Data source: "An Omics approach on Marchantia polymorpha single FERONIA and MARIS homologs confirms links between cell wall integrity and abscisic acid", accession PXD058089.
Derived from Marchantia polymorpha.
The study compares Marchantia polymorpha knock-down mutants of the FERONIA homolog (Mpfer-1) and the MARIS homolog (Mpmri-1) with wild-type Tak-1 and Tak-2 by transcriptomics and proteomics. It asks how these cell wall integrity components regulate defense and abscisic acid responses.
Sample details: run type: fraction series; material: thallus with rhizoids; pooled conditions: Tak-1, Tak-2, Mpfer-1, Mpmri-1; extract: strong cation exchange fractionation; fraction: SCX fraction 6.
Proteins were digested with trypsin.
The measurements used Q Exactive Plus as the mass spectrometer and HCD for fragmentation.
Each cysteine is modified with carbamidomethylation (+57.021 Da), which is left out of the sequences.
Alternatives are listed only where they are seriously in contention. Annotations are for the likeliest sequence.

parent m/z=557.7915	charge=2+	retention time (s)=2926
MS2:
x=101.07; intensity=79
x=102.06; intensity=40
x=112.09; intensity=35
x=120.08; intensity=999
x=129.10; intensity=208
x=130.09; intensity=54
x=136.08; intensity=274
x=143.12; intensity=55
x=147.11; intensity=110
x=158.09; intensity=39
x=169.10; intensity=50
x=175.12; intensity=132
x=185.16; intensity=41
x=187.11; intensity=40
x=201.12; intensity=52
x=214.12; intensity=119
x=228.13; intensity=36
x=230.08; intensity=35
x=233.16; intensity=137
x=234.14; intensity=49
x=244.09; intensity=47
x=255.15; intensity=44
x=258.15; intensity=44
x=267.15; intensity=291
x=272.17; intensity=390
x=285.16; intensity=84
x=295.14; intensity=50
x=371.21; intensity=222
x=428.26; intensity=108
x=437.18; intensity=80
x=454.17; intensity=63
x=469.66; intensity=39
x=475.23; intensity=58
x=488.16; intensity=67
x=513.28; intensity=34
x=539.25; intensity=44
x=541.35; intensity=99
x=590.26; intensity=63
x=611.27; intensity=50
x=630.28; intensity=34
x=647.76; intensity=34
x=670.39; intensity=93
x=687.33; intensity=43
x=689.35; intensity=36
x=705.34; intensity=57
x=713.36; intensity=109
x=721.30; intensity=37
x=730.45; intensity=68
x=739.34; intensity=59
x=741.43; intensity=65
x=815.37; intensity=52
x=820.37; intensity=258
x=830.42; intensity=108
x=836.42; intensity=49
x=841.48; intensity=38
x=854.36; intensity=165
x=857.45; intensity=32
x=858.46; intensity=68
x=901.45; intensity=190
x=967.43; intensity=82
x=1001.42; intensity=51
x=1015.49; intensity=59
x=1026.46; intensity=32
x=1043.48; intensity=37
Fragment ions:
m/z 175.12: y1
m/z 272.17: y2
m/z 428.26: y4
m/z 541.35: y5
m/z 670.39: y6
m/z 830.42: y7
m/z 901.45: y8
m/z 1015.49: y9
m/z 214.12: b2
m/z 285.16: b3
m/z 158.09: y1-NH3
m/z 255.15: y2-NH3
m/z 102.06: imm. E
m/z 112.09: imm. R-NH3
Peptide candidates:
1) VNACEIGVPR [good, 90%]
Mods: only the fixed ones
Calculated mass: 1113.5601 Da
Error: +7.5 ppm
Share of listed intensity explained: 24%
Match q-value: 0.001
Protein: Kinesin-like protein (AXG93_4697s1400, A0A176VQ26)
Neutral mass: 1113.568 Da